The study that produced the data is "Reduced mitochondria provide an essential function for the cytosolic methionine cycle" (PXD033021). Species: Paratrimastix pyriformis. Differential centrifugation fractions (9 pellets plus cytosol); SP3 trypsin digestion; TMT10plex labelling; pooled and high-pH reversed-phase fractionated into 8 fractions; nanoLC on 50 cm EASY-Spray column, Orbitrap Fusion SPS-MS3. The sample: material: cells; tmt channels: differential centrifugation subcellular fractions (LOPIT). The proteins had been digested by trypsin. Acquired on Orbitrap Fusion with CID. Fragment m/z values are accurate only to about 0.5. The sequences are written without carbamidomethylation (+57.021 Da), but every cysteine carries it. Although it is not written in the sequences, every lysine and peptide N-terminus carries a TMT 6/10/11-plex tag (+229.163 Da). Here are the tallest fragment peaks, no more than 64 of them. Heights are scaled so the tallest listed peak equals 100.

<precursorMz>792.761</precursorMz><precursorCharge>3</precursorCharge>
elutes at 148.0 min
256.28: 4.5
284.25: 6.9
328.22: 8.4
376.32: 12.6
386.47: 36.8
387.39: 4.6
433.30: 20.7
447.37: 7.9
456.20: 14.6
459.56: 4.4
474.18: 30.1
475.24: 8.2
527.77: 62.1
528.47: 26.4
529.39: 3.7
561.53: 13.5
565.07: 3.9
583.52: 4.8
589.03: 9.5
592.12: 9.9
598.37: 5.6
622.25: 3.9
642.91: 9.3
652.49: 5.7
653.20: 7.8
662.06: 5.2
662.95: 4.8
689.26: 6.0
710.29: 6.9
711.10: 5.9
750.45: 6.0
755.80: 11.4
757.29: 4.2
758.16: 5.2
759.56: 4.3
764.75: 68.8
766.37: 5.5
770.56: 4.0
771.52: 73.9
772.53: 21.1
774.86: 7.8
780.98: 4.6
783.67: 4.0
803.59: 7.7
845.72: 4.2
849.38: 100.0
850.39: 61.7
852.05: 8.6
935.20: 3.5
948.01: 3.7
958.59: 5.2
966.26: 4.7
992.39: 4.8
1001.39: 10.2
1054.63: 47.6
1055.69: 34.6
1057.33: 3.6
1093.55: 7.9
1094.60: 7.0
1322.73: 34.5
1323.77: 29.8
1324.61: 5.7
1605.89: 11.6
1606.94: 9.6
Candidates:
1) EDEFVPFTQPWPLQGK, probability 99%
Molecular formula: C107[13C]8H168N22[15N]2O30; Protein match: Dynein heavy chain 17 (PAPYR_7802, A0ABQ8UEL3); Measured neutral mass: 2375.261 Da
Marked peaks:
376.32 → y1
386.47 → y5^2+
433.30 → y2
456.20 → b2-H2O
474.18 → b2
475.24 → b2 M+1
527.77 → y7^2+
561.53 → y3
589.03 → b8-H2O^2+
592.12 → y8^2+
662.06 → b9^2+
710.29 → b10^2+
750.45 → b4
755.80 → y11-H2O^2+ or y11-NH3^2+
764.75 → y11^2+
771.52 → y5
772.53 → y5 M+1
803.59 → b11^2+
849.38 → b5
850.39 → b5 M+1
852.05 → b12^2+
1001.39 → b15^2+ or y15-NH3^2+
1054.63 → y7
1055.69 → y7 M+1
1093.55 → b7
1322.73 → b9
1323.77 → b9 M+1
1605.89 → b11
1606.94 → b11 M+1